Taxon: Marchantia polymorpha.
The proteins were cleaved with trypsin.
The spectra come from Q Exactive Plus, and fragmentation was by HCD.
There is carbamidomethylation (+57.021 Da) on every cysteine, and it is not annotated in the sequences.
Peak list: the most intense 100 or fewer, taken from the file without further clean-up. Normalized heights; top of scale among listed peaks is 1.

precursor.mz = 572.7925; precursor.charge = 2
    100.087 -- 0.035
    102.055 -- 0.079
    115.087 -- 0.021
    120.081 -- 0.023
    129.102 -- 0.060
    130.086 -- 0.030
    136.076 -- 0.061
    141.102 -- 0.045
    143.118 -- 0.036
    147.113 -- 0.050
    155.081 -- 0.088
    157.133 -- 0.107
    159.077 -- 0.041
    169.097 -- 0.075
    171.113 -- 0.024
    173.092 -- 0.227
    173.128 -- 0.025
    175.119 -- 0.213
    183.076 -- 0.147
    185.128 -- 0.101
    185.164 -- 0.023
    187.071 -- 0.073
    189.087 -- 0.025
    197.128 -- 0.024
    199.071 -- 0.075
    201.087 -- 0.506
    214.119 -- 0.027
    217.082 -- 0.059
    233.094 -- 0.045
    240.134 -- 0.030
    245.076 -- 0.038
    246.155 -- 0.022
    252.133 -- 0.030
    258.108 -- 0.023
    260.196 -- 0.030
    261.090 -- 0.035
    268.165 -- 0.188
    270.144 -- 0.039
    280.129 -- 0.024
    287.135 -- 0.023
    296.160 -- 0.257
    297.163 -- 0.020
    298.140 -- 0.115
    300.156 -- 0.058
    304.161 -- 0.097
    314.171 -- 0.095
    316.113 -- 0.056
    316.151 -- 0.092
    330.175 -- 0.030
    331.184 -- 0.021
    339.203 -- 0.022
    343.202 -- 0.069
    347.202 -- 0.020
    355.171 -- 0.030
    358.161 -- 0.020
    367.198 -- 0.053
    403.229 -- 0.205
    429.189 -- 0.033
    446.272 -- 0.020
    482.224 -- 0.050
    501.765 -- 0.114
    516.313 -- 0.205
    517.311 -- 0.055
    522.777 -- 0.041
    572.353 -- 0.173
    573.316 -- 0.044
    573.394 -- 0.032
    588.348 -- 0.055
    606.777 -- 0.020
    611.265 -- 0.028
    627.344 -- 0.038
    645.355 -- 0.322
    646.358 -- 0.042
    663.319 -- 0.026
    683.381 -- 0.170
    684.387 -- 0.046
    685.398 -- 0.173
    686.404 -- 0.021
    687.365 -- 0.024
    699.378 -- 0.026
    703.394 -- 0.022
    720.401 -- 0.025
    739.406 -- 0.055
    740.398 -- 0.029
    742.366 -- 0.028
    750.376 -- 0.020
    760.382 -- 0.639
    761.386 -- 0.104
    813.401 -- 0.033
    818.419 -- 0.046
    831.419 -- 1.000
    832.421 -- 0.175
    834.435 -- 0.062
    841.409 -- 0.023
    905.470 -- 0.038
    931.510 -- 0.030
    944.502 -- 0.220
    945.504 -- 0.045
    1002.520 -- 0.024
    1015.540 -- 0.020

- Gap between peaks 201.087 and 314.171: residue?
  The gap equals 113.084 and corresponds to leucine or isoleucine (L/I), which has a residue mass of 113.084.

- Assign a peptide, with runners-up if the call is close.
  EAIADEIVER - fairly confident

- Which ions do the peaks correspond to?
  831.419 is y7, 760.382 is y6, 201.087 is b2, 645.355 is y5, 296.160 is b3-H2O, 173.092 is a2, 944.502 is y8, 175.119 is y1, 516.313 is y4, 403.229 is y3, 832.421 is y7 M+1, 183.076 is b2-H2O, 157.133 is int. AI-CO, 761.386 is y6 M+1, 185.128 is int. AI, 304.161 is y2, 314.171 is b3, 102.055 is a1, 187.071 is int. AD, 217.082 is int. DE-CO, 300.156 is int. IAD, 316.113 is int. ADE, 517.311 is y4 M+1, 367.198 is b4-H2O, 482.224 is b5-H2O, 945.504 is y8 M+1, 646.358 is y5 M+1, 159.077 is int. AD-CO, 245.076 is int. DE, 627.344 is y5-H2O, 611.265 is b6-H2O, 742.366 is b7, 287.135 is y2-NH3, 358.161 is int. DEI, 297.163 is b3-H2O M+1, 1015.540 is y9

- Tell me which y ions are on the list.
  y1, y2, y3, y4, y5, y6, y7, y8 and y9.

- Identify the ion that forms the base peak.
  It is y7 at m/z 831.419: the last 7 residues (ADEIVER), charge 1+.

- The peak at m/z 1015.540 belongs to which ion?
  m/z 1015.540 is due to y9, that is, the last 9 residues (AIADEIVER), charge 1+.